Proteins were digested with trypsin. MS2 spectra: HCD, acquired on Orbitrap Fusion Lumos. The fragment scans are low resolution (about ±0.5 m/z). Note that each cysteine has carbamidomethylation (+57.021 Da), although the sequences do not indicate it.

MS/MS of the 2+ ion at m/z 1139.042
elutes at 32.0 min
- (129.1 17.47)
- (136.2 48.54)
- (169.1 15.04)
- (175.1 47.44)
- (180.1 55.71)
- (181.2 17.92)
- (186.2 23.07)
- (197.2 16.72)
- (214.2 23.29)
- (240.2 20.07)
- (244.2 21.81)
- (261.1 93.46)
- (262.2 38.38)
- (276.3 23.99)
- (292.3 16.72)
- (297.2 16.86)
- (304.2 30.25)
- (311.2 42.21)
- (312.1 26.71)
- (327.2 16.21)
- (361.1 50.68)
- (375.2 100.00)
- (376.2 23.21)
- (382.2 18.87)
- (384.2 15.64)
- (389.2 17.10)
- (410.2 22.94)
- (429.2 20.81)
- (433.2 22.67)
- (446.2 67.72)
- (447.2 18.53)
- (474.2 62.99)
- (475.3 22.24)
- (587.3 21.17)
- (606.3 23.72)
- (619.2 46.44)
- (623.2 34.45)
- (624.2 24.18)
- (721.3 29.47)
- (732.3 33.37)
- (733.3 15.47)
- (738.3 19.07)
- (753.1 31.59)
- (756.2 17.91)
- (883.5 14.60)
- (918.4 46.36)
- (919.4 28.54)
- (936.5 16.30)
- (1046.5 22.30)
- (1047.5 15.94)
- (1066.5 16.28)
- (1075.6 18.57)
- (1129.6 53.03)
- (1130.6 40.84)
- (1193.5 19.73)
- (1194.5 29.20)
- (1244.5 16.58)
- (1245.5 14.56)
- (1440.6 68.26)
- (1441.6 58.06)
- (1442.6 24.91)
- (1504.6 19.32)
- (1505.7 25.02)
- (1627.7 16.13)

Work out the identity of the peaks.
175.1 (y(1)) | 261.1 (b(2)) | 304.2 (y(2)) | 375.2 (b(3)) | 376.2 (b(3) isotope) | 433.2 (y(3)) | 446.2 (a(4)) | 474.2 (b(4)) | 475.3 (b(4) isotope) | 587.3 (b(5)) | 619.2 (y(5)) | 732.3 (y(6)) | 733.3 (y(6) isotope) | 753.1 (y(13)^2+) | 756.2 (b(7)-17) | 918.4 (y(8)) | 919.4 (y(8) isotope) | 1046.5 (y(9)) | 1047.5 (y(9) isotope) | 1066.5 (b(10)-18) | 1129.6 (prec-18^2+) | 1193.5 (y(10)) | 1504.6 (y(13))

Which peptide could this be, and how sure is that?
{"IM[+15.9949]NVLGEPVDM[+15.9949]KGEIGEEER": "high, 99%"}

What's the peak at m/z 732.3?
m/z 732.3 represents y(6), namely the last 6 residues (IGEEER), charge 1+.

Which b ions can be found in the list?
b2, b3, b4 and b5.

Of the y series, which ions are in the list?
y1, y2, y3, y5, y6, y8, y9, y10 and y13.